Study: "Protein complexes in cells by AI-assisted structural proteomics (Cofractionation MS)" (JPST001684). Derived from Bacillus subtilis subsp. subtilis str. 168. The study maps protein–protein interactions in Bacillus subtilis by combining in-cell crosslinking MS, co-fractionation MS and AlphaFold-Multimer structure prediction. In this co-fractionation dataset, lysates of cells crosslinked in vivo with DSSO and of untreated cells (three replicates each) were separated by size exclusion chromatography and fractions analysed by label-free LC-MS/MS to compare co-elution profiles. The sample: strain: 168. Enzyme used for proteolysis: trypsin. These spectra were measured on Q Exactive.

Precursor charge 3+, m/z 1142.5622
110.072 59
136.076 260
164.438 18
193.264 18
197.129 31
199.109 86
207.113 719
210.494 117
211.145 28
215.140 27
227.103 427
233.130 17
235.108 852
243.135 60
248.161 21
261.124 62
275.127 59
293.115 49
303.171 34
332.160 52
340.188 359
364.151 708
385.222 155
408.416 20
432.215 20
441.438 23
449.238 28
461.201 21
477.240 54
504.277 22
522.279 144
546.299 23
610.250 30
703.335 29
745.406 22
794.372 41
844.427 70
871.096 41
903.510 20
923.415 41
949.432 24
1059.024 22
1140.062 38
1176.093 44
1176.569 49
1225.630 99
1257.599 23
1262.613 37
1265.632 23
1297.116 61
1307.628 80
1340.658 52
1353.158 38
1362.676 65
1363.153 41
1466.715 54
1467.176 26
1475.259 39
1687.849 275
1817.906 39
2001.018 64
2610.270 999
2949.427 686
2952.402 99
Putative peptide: AYELPELPYAYDALEPHIDKETMTIHHTK
Confidence: probable
Lower-ranked matches: none close
Formula: C156H233N37O48S
Intensity explained: 86%
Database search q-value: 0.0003
Protein match: Superoxide dismutase [Mn] (sodA, P54375)
Residues: 2-30
Labelled peaks:
mz,ion
248.161,y2
385.222,y3
522.279,y4
1225.630,y10
1340.658,y11
1687.849,y14
844.427,y14²⁺
2001.018,y17
1140.062,y19²⁺
2610.270,y22
2949.427,y25
235.108,b2
364.151,b3
477.240,b4
703.335,b6
504.277,y4-H2O
1297.116,y22-NH3²⁺
1353.158,y23-H2O²⁺
1466.715,y25-NH3²⁺
207.113,a2
449.238,a4
197.129,int. TI-H2O
199.109,int. PE-CO
211.145,int. LP
215.140,int. TI
227.103,int. PE
233.130,int. PY-CO
243.135,int. EL
261.124,int. PY
275.127,int. HH
293.115,int. YE
332.160,int. PYA
340.188,int. ELP
610.250,int. PYAYD
110.072,imm H
136.076,imm Y